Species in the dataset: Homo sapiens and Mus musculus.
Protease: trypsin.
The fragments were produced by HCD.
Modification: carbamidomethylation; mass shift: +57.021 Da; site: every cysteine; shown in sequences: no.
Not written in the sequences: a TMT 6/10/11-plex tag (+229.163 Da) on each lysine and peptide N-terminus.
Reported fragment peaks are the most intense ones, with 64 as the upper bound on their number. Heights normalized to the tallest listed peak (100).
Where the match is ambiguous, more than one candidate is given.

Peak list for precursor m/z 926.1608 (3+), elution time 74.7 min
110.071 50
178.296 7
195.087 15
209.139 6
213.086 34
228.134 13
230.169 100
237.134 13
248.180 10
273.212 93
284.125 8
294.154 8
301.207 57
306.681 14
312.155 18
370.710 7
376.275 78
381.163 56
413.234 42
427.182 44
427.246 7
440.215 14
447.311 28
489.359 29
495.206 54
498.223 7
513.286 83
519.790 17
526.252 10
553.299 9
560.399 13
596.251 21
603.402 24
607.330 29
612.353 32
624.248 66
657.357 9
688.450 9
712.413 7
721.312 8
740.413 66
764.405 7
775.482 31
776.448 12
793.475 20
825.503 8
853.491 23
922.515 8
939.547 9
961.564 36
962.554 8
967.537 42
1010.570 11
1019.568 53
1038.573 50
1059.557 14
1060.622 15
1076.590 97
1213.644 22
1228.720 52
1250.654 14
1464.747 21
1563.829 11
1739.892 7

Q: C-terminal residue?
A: Lysine (K).

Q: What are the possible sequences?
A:
1. APDVQLNAPDVDVHGPEW(+3.99)NLK, 90%

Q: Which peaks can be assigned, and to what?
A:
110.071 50 imm H
178.296 7 ?
195.087 15 int(HG)
209.139 6 int(VH-CO)
213.086 34 int(PD)
228.134 13 int(VQ)
230.169 100 whole tag
237.134 13 int(VH)
248.180 10 ?
273.212 93 a1
284.125 8 int(APD)
294.154 8 int(VHG)
301.207 57 b1
306.681 14 ?
312.155 18 int(PDV)
370.710 7 ?
376.275 78 y1
381.163 56 ?
413.234 42 ?
427.182 44 int(PDVD)
427.246 7 ?
440.215 14 int(PDVQ)
447.311 28 ?
489.359 29 y2
495.206 54 ?
498.223 7 ?
513.286 83 b3
519.790 17 ?
526.252 10 int(PDVDV)
553.299 9 int(PDVQL)
560.399 13 ?
596.251 21 ?
603.402 24 y3
607.330 29 y8++
612.353 32 b4
624.248 66 ?
657.357 9 ?
688.450 9 ?
712.413 7 a5
721.312 8 ?
740.413 66 b5
764.405 7 ?
775.482 31 ?
776.448 12 y4-NH3
793.475 20 y4
825.503 8 a6
853.491 23 b6
922.515 8 y5
939.547 9 a7
961.564 36 ?
962.554 8 ?
967.537 42 b7
1010.570 11 ?
1019.568 53 y6
1038.573 50 b8
1059.557 14 y7-NH3
1060.622 15 ?
1076.590 97 y7
1213.644 22 y8
1228.720 52 ?
1250.654 14 b10
1464.747 21 b12
1563.829 11 b13
1739.892 7 b15-H2O

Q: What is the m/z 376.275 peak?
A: It is y1 at m/z 376.275: the last residue (K), charge 1+.